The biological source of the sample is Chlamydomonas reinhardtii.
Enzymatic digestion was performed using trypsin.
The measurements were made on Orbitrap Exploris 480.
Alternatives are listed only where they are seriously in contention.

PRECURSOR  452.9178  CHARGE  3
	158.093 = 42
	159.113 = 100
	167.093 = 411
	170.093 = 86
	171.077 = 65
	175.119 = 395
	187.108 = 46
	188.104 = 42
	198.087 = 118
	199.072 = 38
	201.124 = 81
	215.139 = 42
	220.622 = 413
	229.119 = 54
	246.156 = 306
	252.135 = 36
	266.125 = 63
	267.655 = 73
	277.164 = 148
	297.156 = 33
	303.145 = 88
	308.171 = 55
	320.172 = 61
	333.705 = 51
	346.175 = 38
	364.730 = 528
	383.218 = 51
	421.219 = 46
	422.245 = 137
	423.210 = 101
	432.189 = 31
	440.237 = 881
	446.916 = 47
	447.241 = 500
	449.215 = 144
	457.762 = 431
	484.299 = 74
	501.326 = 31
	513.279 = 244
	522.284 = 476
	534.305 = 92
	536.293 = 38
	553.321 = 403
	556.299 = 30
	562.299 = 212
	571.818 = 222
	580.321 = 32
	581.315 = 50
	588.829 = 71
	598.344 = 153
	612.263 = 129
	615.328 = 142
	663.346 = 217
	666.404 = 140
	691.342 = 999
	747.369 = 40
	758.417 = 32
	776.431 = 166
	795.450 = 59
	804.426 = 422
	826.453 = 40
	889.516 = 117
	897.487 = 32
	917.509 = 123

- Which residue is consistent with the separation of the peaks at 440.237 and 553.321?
  The gap amounts to 113.084; the matching residue is leucine or isoleucine (L/I) at residue mass 113.084.

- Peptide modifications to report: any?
  Yes - carbamidomethylation on H8.

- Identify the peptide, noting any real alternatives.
  1. YRELELIH(cam)AR (0.90)

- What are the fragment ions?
  y(1)	175.119
y(2)	246.156
y(3)	440.237
y(3)²⁺	220.622
y(4)	553.321
y(4)²⁺	277.164
y(5)	666.404
y(5)²⁺	333.705
y(6)	795.450
b(2)	320.172
b(3)	449.215
b(4)	562.299
b(5)	691.342
b(5)²⁺	346.175
b(6)	804.426
b(7)	917.509
b(8)²⁺	556.299
y(1)-NH3	158.093
y(3)-NH3	423.210
y(4)-NH3	536.293
y(9)-NH3²⁺	588.829
b(2)-NH3	303.145
b(3)-NH3	432.189
a(3)	421.219
a(4)	534.305
a(5)	663.346
a(6)	776.431
a(7)	889.516
precursor-H2O³⁺	446.916
precursor-NH3³⁺	447.241
internal H(cam)A	266.125
internal IH(cam)	308.171

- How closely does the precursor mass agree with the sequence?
  Against the calculated m/z of 452.9176, the error is +0.4 ppm.

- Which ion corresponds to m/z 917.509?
  m/z 917.509 = b(7); the first 7 residues (YRELELI), charge 1+.

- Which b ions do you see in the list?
  b2, b3, b4, b5, b6, b7 and b8.